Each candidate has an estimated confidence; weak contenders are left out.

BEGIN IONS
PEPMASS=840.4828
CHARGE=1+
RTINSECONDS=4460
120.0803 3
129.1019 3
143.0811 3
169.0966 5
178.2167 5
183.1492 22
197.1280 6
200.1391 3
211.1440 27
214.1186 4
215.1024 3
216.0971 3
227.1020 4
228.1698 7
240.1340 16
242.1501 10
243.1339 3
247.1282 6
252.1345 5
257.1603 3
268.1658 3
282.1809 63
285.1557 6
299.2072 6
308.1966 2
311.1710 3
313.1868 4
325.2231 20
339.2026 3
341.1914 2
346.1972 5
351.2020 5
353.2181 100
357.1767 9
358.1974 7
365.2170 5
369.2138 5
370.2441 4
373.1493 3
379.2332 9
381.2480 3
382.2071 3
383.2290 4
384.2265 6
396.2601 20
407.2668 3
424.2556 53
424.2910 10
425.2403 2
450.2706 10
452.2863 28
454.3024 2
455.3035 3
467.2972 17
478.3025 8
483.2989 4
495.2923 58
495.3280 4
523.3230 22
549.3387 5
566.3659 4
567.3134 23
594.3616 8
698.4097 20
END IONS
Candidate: AAPLAAVDL
Confidence: high
Competing matches: none
Modifications: none | Chemical formula: C38H65N9O12 | Mass error: +0.3 ppm | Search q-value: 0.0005 | From protein: Atrial natriuretic peptide receptor 1 (NPR1, P16066)
Peak labels:
m/z 143.0811: b(2)
m/z 240.1340: b(3)
m/z 242.1501: internal-AAV
m/z 247.1282: y(2)
m/z 282.1809: internal-APL
m/z 325.2231: a(4)
m/z 346.1972: y(3)
m/z 353.2181: b(4)
m/z 357.1767: internal-AAVD
m/z 396.2601: a(5)
m/z 424.2556: b(5)
m/z 452.2863: internal-PLAAV
m/z 467.2972: a(6)
m/z 495.2923: b(6)
m/z 566.3659: a(7)
m/z 567.3134: internal-PLAAVD
m/z 594.3616: b(7)
m/z 698.4097: y(7)

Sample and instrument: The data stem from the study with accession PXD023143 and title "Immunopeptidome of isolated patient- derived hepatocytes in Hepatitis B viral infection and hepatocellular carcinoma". Material from Homo sapiens was analysed. Sample details: extract: HLA-I bound peptides (immunoprecipitation). No protease was added before measurement. Mass spectrometer: Orbitrap Fusion Lumos. Fragmentation method: HCD.